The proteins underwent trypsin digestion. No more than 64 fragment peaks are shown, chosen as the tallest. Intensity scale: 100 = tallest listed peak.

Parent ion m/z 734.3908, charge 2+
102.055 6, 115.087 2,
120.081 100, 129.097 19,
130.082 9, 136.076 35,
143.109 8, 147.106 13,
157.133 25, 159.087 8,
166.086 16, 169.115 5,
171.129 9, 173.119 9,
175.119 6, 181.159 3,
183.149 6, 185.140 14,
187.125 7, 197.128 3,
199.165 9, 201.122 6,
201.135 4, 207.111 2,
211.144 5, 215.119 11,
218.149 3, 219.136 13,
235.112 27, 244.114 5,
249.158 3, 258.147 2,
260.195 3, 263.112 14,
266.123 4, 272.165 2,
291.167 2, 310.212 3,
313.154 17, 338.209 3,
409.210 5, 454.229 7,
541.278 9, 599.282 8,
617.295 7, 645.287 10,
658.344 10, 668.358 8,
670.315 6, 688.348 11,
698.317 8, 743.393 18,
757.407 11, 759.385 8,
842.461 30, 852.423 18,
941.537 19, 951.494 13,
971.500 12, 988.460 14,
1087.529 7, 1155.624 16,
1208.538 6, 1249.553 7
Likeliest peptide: ALSDDKLVVVDFF (very high, 99%)
Share of listed intensity explained: 34%; Cleavages seen: 5 of 12; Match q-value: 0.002; Measured neutral mass: 1466.767 Da; Specificity: one end was not made by the enzyme
Assigned peaks:
120.081 → immonium F
157.133 → a2
166.086 → y1
313.154 → y2
743.393 → b7
842.461 → b8
941.537 → b9
1155.624 → b11